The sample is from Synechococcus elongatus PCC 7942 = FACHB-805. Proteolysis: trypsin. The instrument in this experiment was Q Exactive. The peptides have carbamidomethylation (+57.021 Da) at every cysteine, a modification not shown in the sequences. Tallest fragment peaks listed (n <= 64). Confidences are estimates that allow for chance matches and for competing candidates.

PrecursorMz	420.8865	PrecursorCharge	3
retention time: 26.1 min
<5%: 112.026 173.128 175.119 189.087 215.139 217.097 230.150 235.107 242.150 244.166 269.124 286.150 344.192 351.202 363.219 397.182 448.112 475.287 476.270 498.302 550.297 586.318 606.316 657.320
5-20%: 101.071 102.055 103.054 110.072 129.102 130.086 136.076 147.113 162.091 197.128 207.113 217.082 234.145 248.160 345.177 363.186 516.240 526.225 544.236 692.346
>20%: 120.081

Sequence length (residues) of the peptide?
It contains 10 residues.

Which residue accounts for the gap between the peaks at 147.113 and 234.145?
With a residue mass of 87.032, serine (S) matches the gap of 87.032.

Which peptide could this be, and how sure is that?
1) EREELELQSK: 99%

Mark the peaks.
m/z 101.071: Q immonium
m/z 102.055: a1
m/z 129.102: y1-H2O
m/z 130.086: y1-NH3
m/z 147.113: y1
m/z 234.145: y2
m/z 269.124: b2-NH3
m/z 286.150: b2
m/z 344.192: y3-H2O
m/z 345.177: y3-NH3
m/z 397.182: b3-H2O
m/z 475.287: y4
m/z 516.240: a4
m/z 526.225: b4-H2O
m/z 544.236: b4
m/z 586.318: y5-H2O
m/z 657.320: b5

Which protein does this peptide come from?
Protein GrpE (grpE, Q59984), residues 81 to 90; it is shared, with other genes numbering 1.

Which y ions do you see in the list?
y1, y2 and y4.